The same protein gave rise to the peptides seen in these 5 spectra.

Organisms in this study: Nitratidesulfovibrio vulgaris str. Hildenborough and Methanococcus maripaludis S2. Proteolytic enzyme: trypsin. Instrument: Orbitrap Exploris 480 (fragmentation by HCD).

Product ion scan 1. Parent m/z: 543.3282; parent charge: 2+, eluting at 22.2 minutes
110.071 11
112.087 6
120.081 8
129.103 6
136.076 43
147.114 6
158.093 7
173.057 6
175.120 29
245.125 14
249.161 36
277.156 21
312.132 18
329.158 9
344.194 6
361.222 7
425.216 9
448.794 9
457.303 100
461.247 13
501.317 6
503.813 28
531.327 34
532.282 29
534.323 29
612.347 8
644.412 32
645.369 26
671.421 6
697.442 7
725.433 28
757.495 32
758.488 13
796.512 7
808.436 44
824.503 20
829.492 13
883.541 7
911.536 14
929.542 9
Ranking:
1) GDRLLGIVSR: 99%
Assignments:
- immonium R-17, 112.087
- y1-17, 158.093
- b2, 173.057
- y1, 175.120
- y2-17, 245.125
- b3-17, 312.132
- b3, 329.158
- y3-17, 344.194
- y3, 361.222
- b4-17, 425.216
- y8-17^2, 448.794
- y8^2, 457.303
- y5, 531.327
- parent-18^2, 534.323
- b6, 612.347
- y6, 644.412
- a7, 697.442
- b7, 725.433
- y7, 757.495
- a8, 796.512
- b8, 824.503
- a9, 883.541
- b9, 911.536

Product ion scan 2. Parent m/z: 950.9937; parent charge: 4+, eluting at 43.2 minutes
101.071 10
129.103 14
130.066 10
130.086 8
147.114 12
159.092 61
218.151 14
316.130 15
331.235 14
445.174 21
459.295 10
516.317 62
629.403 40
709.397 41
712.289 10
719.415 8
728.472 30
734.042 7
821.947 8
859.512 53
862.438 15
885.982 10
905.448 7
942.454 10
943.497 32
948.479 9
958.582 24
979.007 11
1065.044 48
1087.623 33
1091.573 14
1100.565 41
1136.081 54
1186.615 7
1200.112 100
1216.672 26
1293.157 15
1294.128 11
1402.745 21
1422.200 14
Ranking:
1) KYNVTLSLGDGLRPGAGADAGDAAQWEEVMVLGQLAK: 99%
Assignments:
- immonium Q, 101.071
- y1-18, 129.103
- y1-17, 130.086
- y1, 147.114
- immonium W, 159.092
- y2, 218.151
- internal WE, 316.130
- y3, 331.235
- internal WEE, 445.174
- y4, 459.295
- y5, 516.317
- y6, 629.403
- b13^2, 709.397
- b6, 719.415
- y7, 728.472
- b23^3, 734.042
- b16^2, 821.947
- y8, 859.512
- b26^3, 862.438
- b18^2, 885.982
- b27^3, 905.448
- b19^2, 943.497
- b28^3, 948.479
- y9, 958.582
- b20^2, 979.007
- b22^2, 1065.044
- y10, 1087.623
- b10, 1091.573
- b23^2, 1100.565
- b24^2, 1136.081
- b25^2, 1200.112
- y11, 1216.672
- b26^2, 1293.157
- y12, 1402.745
- b28^2, 1422.200

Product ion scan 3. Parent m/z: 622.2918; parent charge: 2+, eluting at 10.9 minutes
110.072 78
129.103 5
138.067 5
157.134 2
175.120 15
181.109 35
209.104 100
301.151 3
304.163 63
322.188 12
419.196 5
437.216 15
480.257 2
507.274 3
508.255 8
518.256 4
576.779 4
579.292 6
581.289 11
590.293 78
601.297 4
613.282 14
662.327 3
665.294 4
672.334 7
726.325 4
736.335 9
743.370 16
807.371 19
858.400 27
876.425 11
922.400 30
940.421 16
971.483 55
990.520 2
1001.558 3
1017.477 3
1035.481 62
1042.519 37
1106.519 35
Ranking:
1) HALDAAM[Oxidation]VDER: 99%
Assignments:
- immonium H, 110.072
- y1, 175.120
- a2, 181.109
- b2, 209.104
- y2, 304.163
- b3, 322.188
- b4, 437.216
- a5, 480.257
- b5, 508.255
- y4, 518.256
- b6, 579.292
- parent-64^2, 590.293
- y5-64, 601.297
- parent-18^2, 613.282
- b7-64, 662.327
- y5, 665.294
- y6-64, 672.334
- b7, 726.325
- y6, 736.335
- y7-64, 743.370
- y7, 807.371
- y8-64, 858.400
- b9-64, 876.425
- y8, 922.400
- b9, 940.421
- y9-64, 971.483
- y9-18, 1017.477
- y9, 1035.481
- y10-64, 1042.519
- y10, 1106.519

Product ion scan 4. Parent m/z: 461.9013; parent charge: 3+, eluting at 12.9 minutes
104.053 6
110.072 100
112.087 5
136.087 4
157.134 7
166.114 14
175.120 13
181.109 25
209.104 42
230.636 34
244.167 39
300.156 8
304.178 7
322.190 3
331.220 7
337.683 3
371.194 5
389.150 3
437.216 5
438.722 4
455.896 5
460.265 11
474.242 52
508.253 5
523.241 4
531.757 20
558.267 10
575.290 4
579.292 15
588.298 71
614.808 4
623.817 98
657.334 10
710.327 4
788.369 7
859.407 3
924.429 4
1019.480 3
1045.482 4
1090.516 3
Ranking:
1) HALDAAMVDERR: 99%
Assignments:
- immonium M, 104.053
- immonium H, 110.072
- immonium R-17, 112.087
- y2^2, 166.114
- y1, 175.120
- a2, 181.109
- b2, 209.104
- y3^2, 230.636
- internal ALD, 300.156
- b3-18, 304.178
- b3, 322.190
- y2, 331.220
- y5^2, 337.683
- internal ALDA, 371.194
- internal DAAM, 389.150
- b4, 437.216
- y7^2, 438.722
- parent-18^3, 455.896
- y3, 460.265
- y8^2, 474.242
- b5, 508.253
- y9-17^2, 523.241
- y9^2, 531.757
- y4-17, 558.267
- y4, 575.290
- b6, 579.292
- y10^2, 588.298
- y11-18^2, 614.808
- y11^2, 623.817
- y5-17, 657.334
- b7, 710.327
- y6-17, 788.369
- y7-17, 859.407
- b9, 924.429
- y9-17, 1045.482

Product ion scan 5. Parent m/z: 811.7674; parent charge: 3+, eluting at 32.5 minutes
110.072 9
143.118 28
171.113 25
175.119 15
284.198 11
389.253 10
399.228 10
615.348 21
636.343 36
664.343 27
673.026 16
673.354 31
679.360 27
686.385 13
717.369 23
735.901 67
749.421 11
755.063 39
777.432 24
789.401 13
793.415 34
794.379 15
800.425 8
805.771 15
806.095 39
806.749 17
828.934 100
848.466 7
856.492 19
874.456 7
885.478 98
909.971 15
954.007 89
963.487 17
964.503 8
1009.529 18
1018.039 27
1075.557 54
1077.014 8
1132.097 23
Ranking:
1) GLLDQHLADLSREEGLAPETIR: 99%
Assignments:
- immonium H, 110.072
- a2, 143.118
- b2, 171.113
- y1, 175.119
- b3, 284.198
- y3, 389.253
- b4, 399.228
- y5, 615.348
- b6, 664.343
- y12^2, 679.360
- y6, 686.385
- y19^3, 717.369
- y13^2, 735.901
- y20^3, 755.063
- b7, 777.432
- b14^2, 789.401
- y14^2, 793.415
- parent-17^3, 806.095
- y15^2, 828.934
- b8, 848.466
- y8, 856.492
- b16^2, 874.456
- y16^2, 885.478
- b17^2, 909.971
- y17^2, 954.007
- b9, 963.487
- y18-17^2, 1009.529
- y18^2, 1018.039
- y19^2, 1075.557
- y20^2, 1132.097

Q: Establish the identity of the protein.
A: Phosphomethylpyrimidine synthase (thiC, Q72C73, Nitratidesulfovibrio vulgaris).

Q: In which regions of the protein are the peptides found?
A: GLLDQHLADLSREEGLAPETIR (12-33), GDRLLGIVSR (179-188), KYNVTLSLGDGLRPGAGADAGDAAQWEEVMVLGQLAK (219-255), HALDAAMVDER (389-399), HALDAAMVDERR (389-400).

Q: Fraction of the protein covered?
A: Coverage 19% (81/429 residues).